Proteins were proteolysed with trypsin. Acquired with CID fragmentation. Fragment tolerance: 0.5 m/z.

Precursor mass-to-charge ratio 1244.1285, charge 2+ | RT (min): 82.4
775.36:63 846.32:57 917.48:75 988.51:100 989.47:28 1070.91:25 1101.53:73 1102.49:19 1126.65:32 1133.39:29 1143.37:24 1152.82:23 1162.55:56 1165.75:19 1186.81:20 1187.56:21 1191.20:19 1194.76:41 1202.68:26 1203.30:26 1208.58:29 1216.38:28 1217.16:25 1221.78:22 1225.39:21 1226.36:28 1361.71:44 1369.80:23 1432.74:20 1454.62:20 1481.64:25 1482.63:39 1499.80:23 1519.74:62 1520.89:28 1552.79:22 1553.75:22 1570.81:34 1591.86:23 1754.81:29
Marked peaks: 775.36 = y7, 846.32 = y8, 917.48 = y9, 988.51 = y10, 1101.53 = y11, 1361.71 = y13, 1432.74 = y14, 1519.74 = y15, 1208.58 = y24++, 1126.65 = b12, 1499.80 = b15, 1570.81 = b16, 1481.64 = b15-H2O, 1552.79 = b16-H2O, 989.47 = y10 13C, 1102.49 = y11 13C, 1520.89 = y15 13C
Rank 1: ALYGGTGNYASALFLAAANANSLEK
Reliability: strong, 90%
Alternative assignments: none close
Modifications: none
Elemental formula: C111H171N29O36
Precursor mass error: -0.7 ppm
Explained intensity: 55%
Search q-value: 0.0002